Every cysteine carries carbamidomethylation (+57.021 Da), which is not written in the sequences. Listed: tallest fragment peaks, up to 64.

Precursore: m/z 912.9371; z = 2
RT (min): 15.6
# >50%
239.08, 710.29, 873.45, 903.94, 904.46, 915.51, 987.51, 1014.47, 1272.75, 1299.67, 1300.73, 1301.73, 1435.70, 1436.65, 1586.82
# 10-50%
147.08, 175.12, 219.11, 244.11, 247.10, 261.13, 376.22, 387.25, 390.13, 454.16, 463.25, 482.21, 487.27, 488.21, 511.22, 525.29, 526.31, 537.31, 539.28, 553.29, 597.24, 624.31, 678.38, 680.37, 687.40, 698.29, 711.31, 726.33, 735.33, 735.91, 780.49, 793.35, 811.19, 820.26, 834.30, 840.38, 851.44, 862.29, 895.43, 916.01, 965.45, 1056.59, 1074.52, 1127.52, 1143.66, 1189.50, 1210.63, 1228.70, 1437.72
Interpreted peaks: 1299.67 (b13), 239.08 (b2), 903.94 (p-H2O 2+), 1272.75 (y12), 1586.82 (y15), 1300.73 (b13 isotope), 987.51 (y9), 454.16 (b4), 1143.66 (y11), 553.29 (b5), 698.29 (y6), 175.12 (y1), 1127.52 (b11), 680.37 (y6-H2O), 525.29 (a5), 624.31 (y5-NH3), 1056.59 (b10), 526.31 (y4), 840.38 (y8)
Candidates:
1) THTNVEGVFAAGDVHDR | 99%
PTMs: none | Formula: C77H117N25O27 | Calculated mass: 1823.8551 Da | Precursor mass error: +2.5 ppm | Explained intensity: 35% | Cleavages seen: 10 of 16 | Residues whose order the peaks leave open: T1-H2, T3-N4, G7-V8, G12-D13, V14-D16

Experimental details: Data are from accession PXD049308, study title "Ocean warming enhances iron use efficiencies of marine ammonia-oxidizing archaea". Origin (species): Nitrosopumilus maritimus SCM1. Sample details: strain: SCM1; material: whole cells; medium: trace metal clean medium with 1 mM ammonia. Digest: trypsin. Acquired on Orbitrap Fusion. Fragment tolerance: 0.5 m/z.